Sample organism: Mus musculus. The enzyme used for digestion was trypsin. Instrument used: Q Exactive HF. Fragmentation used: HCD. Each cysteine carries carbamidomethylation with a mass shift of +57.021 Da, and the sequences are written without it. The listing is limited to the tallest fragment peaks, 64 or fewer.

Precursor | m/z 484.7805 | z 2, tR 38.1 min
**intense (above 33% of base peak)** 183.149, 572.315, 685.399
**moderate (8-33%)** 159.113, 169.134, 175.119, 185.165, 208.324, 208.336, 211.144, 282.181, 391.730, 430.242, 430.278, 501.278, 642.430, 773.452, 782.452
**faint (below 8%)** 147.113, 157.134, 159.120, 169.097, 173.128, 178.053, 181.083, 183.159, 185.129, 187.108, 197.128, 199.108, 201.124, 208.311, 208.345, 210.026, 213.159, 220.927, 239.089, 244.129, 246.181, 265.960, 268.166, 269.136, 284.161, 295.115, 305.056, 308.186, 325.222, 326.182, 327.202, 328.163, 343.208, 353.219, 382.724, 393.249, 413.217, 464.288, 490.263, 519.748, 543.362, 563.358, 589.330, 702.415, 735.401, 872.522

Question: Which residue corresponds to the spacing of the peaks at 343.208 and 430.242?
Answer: The distance between the peaks is 87.034, which fits the residue mass of serine (S), 87.032.

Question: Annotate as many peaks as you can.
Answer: y1 175.119, y3 343.208, y4 430.242, y5 501.278, y6 572.315, y7 685.399, y8 782.452, y8^2+ 391.730, b2 187.108, b3 284.161, y3-NH3 326.182, y4-NH3 413.217, y8-H2O^2+ 382.724, b2-H2O 169.097, a2 159.113, LA-CO internal 157.134, VP-CO internal 169.134, PL-CO internal 183.149, LA internal 185.129, VP internal 197.128, PL internal 211.144, PLA internal 282.181, PLAA internal 353.219

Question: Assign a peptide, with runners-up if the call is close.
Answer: SVPLAASPAR (prob. 99%)